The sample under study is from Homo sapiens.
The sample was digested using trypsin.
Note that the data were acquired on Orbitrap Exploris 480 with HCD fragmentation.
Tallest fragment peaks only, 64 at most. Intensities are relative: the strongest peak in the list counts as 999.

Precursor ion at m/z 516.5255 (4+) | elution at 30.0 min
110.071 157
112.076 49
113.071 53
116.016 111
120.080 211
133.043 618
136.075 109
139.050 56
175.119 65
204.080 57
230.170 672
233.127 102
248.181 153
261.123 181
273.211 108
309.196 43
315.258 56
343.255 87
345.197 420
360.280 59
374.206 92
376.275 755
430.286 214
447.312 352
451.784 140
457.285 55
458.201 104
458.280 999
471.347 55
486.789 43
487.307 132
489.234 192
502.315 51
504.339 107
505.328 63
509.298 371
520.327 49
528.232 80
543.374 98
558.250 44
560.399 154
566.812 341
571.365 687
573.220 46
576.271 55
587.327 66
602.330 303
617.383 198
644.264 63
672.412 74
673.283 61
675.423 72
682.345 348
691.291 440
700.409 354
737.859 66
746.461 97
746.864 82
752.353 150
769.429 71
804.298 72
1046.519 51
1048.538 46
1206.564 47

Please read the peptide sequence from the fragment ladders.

Precursor m/z 516.5255, charge 4+, neutral mass 2062.073 Da.

y ladder (C-terminus first), start = water + proton (19.018):
y1 376.275: +357.257 = K(+229.16)
y2 447.312: +71.037 = A
y3 560.399: +113.087 = L/I
y4 675.423: +115.024 = D
y5 746.461: +71.038 = A
Last y ion to MH+: 1316.62 = a stretch that the mass alone does not identify

b series | from N-terminus | start H+ (1.007):
b1 345.197: +344.190 = D with the terminal +229.16
b2 458.280: +113.083 = L/I
b3 571.365: +113.085 = L/I
b4 700.409: +129.044 = E

Between the cleavages of b 700.409 and y 746.461, by the precursor mass: 617.22 = a stretch that the mass alone does not identify

Reading, N- to C-terminus: (+229.16)-DLLE[617.22]ADLAK(+229.16) (unresolved stretches are given as masses). L = Leu or Ile.

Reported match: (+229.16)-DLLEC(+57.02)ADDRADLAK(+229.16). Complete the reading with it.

C(+57.02)ADDR weighs 617.223, for the gap of 617.22.
Whole peptide: calculated 2062.077 Da, measured 2062.073.

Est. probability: 0.99
Fragment annotation: {"133.043": "imm C(cam)", "230.170": "cleaved tag", "345.197": "b1", "376.275": "y1", "430.286": "a2", "447.312": "y2", "451.784": "y6^2+", "458.201": "internal-ADDR", "458.280": "b2", "509.298": "y7^2+", "543.374": "a3", "560.399": "y3", "566.812": "y8^2+", "571.365": "b3", "602.330": "y9^2+", "672.412": "a4", "675.423": "y4", "682.345": "y10^2+", "700.409": "b4", "737.859": "y11-H2O^2+", "746.461": "y5", "746.864": "y11^2+", "752.353": "b11^2+"}